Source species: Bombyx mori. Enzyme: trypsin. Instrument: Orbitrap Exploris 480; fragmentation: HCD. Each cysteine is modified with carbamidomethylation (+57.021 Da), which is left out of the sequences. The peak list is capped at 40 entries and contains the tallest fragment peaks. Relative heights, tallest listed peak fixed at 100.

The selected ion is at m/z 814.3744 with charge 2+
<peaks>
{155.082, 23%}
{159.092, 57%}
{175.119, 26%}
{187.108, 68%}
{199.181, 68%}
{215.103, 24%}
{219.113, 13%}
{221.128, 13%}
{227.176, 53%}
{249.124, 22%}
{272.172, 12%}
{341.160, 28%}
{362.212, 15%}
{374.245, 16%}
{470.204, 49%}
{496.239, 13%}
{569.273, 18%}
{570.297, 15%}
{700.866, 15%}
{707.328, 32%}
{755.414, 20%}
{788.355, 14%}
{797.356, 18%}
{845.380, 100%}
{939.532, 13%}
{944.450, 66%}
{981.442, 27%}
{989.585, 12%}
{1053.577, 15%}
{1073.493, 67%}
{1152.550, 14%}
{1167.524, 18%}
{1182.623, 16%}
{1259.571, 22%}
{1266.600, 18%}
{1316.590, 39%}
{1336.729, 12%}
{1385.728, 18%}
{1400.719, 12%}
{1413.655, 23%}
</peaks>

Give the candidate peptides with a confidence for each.
1. DVPGWEVGTYYGER (prob. 99%)

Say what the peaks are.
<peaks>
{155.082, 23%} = int(PG)
{159.092, 57%} = Imm-W
{175.119, 26%} = y1
{187.108, 68%} = a2
{199.181, 68%} = unknown
{215.103, 24%} = b2
{219.113, 13%} = unknown
{221.128, 13%} = unknown
{227.176, 53%} = unknown
{249.124, 22%} = unknown
{272.172, 12%} = unknown
{341.160, 28%} = int(PGW)
{362.212, 15%} = unknown
{374.245, 16%} = unknown
{470.204, 49%} = int(PGWE)
{496.239, 13%} = unknown
{569.273, 18%} = int(PGWEV)
{570.297, 15%} = unknown
{700.866, 15%} = unknown
{707.328, 32%} = y12++
{755.414, 20%} = unknown
{788.355, 14%} = y6
{797.356, 18%} = unknown
{845.380, 100%} = y7
{939.532, 13%} = unknown
{944.450, 66%} = y8
{981.442, 27%} = unknown
{989.585, 12%} = unknown
{1053.577, 15%} = unknown
{1073.493, 67%} = y9
{1152.550, 14%} = unknown
{1167.524, 18%} = unknown
{1182.623, 16%} = unknown
{1259.571, 22%} = y10
{1266.600, 18%} = unknown
{1316.590, 39%} = y11
{1336.729, 12%} = unknown
{1385.728, 18%} = unknown
{1400.719, 12%} = unknown
{1413.655, 23%} = y12
</peaks>

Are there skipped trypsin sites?
The peptide contains none.

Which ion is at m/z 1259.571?
m/z 1259.571 is due to y10, that is, the last 10 residues (WEVGTYYGER), charge 1+.

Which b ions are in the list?
b2.

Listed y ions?
y1, y6, y7, y8, y9, y10, y11 and y12.